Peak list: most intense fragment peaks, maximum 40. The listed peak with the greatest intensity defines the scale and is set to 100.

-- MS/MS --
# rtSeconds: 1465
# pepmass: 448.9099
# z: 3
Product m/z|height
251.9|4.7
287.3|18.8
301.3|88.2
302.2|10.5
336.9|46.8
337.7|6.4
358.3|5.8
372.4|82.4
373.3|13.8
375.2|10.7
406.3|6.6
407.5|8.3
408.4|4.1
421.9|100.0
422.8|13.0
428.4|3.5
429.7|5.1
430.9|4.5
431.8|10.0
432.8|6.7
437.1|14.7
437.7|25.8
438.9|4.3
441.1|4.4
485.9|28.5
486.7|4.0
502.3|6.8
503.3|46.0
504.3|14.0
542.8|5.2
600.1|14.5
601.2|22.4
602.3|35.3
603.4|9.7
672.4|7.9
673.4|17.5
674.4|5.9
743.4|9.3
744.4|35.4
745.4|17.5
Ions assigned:
| m/z | ion |
|---|---|
| 375.2 | y3 |
| 503.3 | y4 |
| 602.3 | y5 |
| 673.4 | y6 |
| 744.4 | y7 |
| 502.3 | b5 |
| 601.2 | b6 |
| 301.3 | b6++ |
| 672.4 | b7 |
| 336.9 | b7++ |
| 743.4 | b8 |
| 372.4 | b8++ |
| 421.9 | b9++ |
| 485.9 | b10++ |
| 542.8 | b11++ |
| 504.3 | y4 M+1 |
| 603.4 | y5 M+1 |
| 674.4 | y6 M+1 |
| 745.4 | y7 M+1 |
Proposed peptides:
* AGHHVVAAVQNNK [99%]
Modified residues: none
Chemical formula: C57H93N21O17
Monoisotopic mass: 1343.7058 Da
Explained intensity: 76%
Cleavages seen: 7 of 12
Observed mass: 1343.708 Da

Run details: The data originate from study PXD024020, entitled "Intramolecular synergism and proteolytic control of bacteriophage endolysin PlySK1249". Species in the dataset: Streptococcus agalactiae FSL S3-026 and Streptococcus dysgalactiae subsp. equisimilis SK1249. Peptidoglycan digests were filtered (5 kDa) and C18-desalted; gel bands and FASP-digested fractions were trypsin-digested. Nano-LC C18 reversed phase, data-dependent HCD on Q Exactive Plus or Orbitrap Fusion. The digesting enzyme was trypsin. The fragment scans are low resolution (about ±0.5 m/z).